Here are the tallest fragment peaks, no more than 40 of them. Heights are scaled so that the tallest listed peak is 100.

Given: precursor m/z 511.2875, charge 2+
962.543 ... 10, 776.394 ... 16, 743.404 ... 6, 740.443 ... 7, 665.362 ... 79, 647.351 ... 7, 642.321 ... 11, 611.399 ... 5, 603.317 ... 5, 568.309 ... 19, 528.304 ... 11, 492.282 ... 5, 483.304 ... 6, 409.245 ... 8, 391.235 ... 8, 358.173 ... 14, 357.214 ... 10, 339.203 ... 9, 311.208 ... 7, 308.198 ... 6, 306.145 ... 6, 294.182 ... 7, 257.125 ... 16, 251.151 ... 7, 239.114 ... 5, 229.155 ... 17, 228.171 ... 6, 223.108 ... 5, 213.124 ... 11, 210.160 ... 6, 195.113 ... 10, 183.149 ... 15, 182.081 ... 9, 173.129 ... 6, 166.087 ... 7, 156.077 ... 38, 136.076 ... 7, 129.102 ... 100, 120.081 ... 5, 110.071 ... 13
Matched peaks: 156.077 y1 +H; 257.125 y2 +T; 358.173 y3 +T; 568.309 y5 +PL; 665.362 y6 +P; 228.171 b2 +KV; 357.214 b3 +E; 239.114 y2-H2O; 647.351 y6-H2O; 776.394 y7-H2O; 210.160 b2-H2O; 339.203 b3-H2O; 195.113 internal-PP; 308.198 internal-PPL; 409.245 internal-PPLT; 110.071 immonium H
Best match: KVEPPLTTH (secure, 99%)
Precursor mass error: +0.1 ppm
Explained intensity: 48%
Backbone bonds with an ion: 6 of 8
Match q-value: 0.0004
Protein: Chromo domain-containing protein (cec-7, Q9XWW0)
Taxon: Caenorhabditis elegans
Stretches of unproven order: K1-V2, P5-L6

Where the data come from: This sample is of Caenorhabditis elegans origin. The sample: strain: syp-4::ha(ie29); gfp::cosa-1(meIs8); genotype: HA-tagged SYP-4, GFP-tagged COSA-1; material: meiotic nuclei from germline; time: young adult (48 hours after L1); medium: peptone-enriched nematode growth medium with E. coli OP50; treatment: bait: anti-HA antibody (SYP-4::HA); extract: anti-HA immunoprecipitation, in-gel digestion. For digestion, chymotrypsin was used.